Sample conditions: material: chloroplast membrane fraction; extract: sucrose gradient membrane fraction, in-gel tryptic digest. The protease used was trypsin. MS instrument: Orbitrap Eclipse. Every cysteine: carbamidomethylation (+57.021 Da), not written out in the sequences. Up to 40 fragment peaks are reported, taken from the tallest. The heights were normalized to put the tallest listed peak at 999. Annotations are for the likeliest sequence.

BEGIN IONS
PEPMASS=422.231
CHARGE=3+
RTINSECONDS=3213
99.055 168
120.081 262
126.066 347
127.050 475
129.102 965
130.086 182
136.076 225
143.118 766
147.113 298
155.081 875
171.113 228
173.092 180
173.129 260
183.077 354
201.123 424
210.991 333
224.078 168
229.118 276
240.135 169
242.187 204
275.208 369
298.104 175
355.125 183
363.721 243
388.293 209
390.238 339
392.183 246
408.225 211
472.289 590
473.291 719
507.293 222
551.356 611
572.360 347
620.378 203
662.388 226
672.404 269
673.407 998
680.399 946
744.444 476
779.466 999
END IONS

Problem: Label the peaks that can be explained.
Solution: 147.113: y1 +K, 275.208: y2 +K, 388.293: y3 +L, 551.356: y4 +Y, 680.399: y5 +E, 779.466: y6 +V, 390.238: y6^2, 129.102: y1-18, 130.086: y1-17, 662.388: y5-18, 183.077: b2-18, 298.104: b3-18, 355.125: b4-18, 173.092: a2, 392.183: VEY internal, 136.076: Y immonium

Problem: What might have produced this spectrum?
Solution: EADGIVEYLKK
Probability: 0.99

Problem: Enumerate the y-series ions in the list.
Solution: y1, y2, y3, y4, y5 and y6.